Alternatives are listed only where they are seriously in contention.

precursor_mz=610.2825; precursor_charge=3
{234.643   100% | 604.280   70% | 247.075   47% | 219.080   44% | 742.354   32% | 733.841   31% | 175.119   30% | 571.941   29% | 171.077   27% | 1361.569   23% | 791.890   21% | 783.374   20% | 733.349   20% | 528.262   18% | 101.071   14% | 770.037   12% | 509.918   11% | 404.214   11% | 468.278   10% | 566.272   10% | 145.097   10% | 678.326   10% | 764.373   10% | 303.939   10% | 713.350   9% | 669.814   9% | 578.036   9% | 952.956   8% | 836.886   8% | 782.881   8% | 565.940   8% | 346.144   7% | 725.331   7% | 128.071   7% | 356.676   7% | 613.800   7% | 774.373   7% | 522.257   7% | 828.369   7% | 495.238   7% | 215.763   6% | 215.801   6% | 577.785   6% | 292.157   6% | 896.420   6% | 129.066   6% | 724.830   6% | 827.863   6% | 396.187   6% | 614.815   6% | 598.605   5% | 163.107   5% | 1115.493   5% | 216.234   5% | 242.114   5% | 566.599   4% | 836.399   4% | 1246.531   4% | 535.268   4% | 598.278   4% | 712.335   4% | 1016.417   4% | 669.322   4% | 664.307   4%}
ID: DMVQETQREEDHRR, 0.99
Mods: none; Elemental formula: C71H117N27O28S; Calculated mass: 1827.8282 Da; Precursor mass error: -1.4 ppm; Intensity explained: 70%; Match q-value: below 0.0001; Protein match: Mitotic interactor and substrate of PLK1 (Misp, Q9D279); Species: Mus musculus; Measured neutral mass: 1827.826 Da; Stretches of unproven order: T6-E9, H12-R13
Marked peaks:
- 101.071: imm(Q)
- 175.119: y1
- 219.080: a2
- 234.643: y3 2+
- 247.075: b2
- 292.157: y4 2+
- 346.144: b3
- 356.676: y5 2+
- 468.278: y3
- 495.238: y11 3+
- 528.262: y12 3+
- 566.272: y4-NH3
- 571.941: y13 3+
- 604.280: p-H2O 3+
- 613.800: y9 2+
- 669.322: y10-H2O 2+
- 669.814: y10-NH3 2+
- 678.326: y10 2+
- 733.349: y11-H2O 2+
- 733.841: y11-NH3 2+
- 742.354: y11 2+
- 782.881: y12-H2O 2+
- 783.374: y12-NH3 2+
- 791.890: y12 2+
- 827.863: b13 2+
- 828.369: b13 2+ isotope
- 1246.531: b10
- 1361.569: b11

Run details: Sampled organism(s): Mus musculus. The sample: genotype: wild type; health: healthy. Peptides were generated by digestion with trypsin. Mass spectrometer: Q Exactive HF-X. Fragmentation method: HCD.